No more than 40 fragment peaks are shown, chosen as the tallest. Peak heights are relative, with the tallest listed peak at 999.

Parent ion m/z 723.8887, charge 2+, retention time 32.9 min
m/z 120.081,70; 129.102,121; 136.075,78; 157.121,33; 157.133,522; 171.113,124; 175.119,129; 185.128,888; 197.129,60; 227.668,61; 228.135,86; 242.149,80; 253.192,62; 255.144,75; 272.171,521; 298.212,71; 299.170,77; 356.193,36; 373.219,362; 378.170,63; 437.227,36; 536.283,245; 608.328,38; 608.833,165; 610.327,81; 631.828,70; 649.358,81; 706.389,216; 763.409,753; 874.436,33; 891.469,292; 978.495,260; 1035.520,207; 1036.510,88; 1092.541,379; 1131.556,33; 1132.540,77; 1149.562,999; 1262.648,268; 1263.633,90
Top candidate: LALGGGSQGGLYTPR [50%] / LALGGGSQGGIYTPR [50%]
Mass alone cannot separate the I and L versions.
Measured neutral mass: 1445.763 Da
Fragment ions under the best match:
Imm-Y 136.075
a2 157.133
int(LG) 171.113
y1 175.119
b2 185.128
int(LGG) 228.135
int(ALG) 242.149
y2-NH3 255.144
y2 272.171
b3 298.212
int(ALGG) 299.170
y3-NH3 356.193
y3 373.219
y8-H2O^2 437.227
y4 536.283
y13^2 631.828
y6 706.389
y7 763.409
y8-NH3 874.436
y8 891.469
y9 978.495
y10 1035.520
y11 1092.541
y12-H2O 1131.556
y12-NH3 1132.540
y12 1149.562
y13 1262.648

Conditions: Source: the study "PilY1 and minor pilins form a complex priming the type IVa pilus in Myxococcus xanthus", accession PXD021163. In terms of species, the sample is from Myxococcus xanthus DK 1622. Recorded for this sample: strain: DK1622 derivative. Proteolytic enzyme: trypsin. MS/MS acquired on Q Exactive.